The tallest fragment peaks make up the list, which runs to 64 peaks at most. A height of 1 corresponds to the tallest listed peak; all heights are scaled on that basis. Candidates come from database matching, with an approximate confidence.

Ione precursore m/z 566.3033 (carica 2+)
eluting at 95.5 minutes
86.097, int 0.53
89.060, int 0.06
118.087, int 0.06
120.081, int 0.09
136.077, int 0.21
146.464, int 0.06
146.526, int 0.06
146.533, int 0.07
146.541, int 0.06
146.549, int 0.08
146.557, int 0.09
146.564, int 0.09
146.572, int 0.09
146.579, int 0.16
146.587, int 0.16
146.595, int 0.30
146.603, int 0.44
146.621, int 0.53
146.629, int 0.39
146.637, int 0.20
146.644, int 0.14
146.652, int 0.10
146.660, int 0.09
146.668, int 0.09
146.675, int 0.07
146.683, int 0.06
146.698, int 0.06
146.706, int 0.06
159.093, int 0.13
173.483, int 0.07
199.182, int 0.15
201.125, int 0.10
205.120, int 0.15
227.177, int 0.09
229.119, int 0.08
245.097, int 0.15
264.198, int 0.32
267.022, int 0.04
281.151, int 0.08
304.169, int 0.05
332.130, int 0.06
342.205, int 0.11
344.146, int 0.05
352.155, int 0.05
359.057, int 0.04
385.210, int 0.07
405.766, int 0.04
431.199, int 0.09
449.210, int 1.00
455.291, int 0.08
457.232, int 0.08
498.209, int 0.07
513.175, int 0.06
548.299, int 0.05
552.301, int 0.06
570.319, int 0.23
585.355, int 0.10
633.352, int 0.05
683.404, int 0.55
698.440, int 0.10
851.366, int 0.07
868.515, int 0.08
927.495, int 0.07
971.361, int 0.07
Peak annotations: y1+ +V at 118.087, y2+ +S at 205.120, y3+ +M(ox) at 352.155, y4+ +P at 449.210, b2+ +IL at 227.177, b3+ +D at 342.205, b4+ +I at 455.291, b5+ +D at 570.319, b6+ +I at 683.404, b8+ +PM(ox) at 927.495, y4-CH4SO+ at 385.210, y4-H2O+ at 431.199, b5-H2O+ at 552.301, a2+ at 199.182, internal PM(ox)S at 332.130, internal DID at 344.146, internal LDID at 457.232, imm(L/I) at 86.097
Peptide matches:
1. ILDIDIPM(ox)SV (60%)
2. LLDLDIPM(ox)SV (35%)
I/L variants: identical fragment masses.
Neutral mass: 1130.592 Da

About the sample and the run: organism=Homo sapiens. Sample details: run type: fraction series; strain: SK-N-MC expressing HLA-A*02:01; material: cells; health: Ewing sarcoma; treatment: untreated; extract: HLA class I peptides (bb7.2 immunoprecipitation); fraction: 8. The experiment did not involve protease digestion of the sample. Run on Orbitrap Fusion.